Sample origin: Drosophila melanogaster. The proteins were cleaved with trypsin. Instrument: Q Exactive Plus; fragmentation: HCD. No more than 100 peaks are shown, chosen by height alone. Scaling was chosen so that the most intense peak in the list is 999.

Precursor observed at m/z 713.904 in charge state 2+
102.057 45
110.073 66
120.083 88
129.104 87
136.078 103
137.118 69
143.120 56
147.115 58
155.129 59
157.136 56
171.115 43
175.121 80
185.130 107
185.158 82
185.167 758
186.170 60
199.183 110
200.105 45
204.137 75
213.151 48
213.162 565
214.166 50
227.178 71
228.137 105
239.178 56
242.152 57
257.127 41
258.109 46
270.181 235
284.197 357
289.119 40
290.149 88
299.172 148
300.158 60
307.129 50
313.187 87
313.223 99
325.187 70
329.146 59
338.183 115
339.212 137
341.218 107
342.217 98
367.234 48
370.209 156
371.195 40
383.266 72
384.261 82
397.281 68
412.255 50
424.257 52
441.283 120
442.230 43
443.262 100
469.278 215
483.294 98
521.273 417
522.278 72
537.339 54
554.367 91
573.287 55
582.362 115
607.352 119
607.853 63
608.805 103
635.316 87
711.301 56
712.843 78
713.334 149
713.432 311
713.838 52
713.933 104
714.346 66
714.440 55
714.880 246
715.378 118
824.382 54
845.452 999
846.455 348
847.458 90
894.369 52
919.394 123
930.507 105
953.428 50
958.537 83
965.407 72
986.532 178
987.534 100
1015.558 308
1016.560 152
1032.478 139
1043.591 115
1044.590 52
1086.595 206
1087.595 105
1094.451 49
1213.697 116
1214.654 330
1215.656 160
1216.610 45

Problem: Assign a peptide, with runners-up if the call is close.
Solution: IVGAAGLPLNPGYGK, 0.90

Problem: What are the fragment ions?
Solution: 147.115 is y1, 204.137 is y2, 521.273 is y5, 635.316 is y6, 845.452 is y8, 958.537 is y9, 1015.558 is y10, 1086.595 is y11, 1214.654 is y13, 213.162 is b2, 270.181 is b3, 341.218 is b4, 412.255 is b5, 469.278 is b6, 582.362 is b7, 1043.591 is b12-NH3, 185.167 is a2, 313.223 is a4, 384.261 is a5, 441.283 is a6, 554.367 is a7, 143.120 is int. GL-CO, 171.115 is int. GL, 200.105 is int. GAA, 228.137 is int. LN, 242.152 is int. AGL, 299.172 is int. VGAA, 313.187 is int. AAGL, 325.187 is int. PLN, 136.078 is imm(Y), 186.170 is a2 isotope, 214.166 is b2 isotope, 522.278 is y5 isotope, 846.455 is y8 isotope, 847.458 is y8 2nd isotope, 1016.560 is y10 isotope, 1044.590 is b12-NH3 isotope, 1087.595 is y11 isotope, 1215.656 is y13 isotope

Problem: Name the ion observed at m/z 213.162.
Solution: The m/z 213.162 peak is b2, meaning the first 2 residues (IV), charge 1+.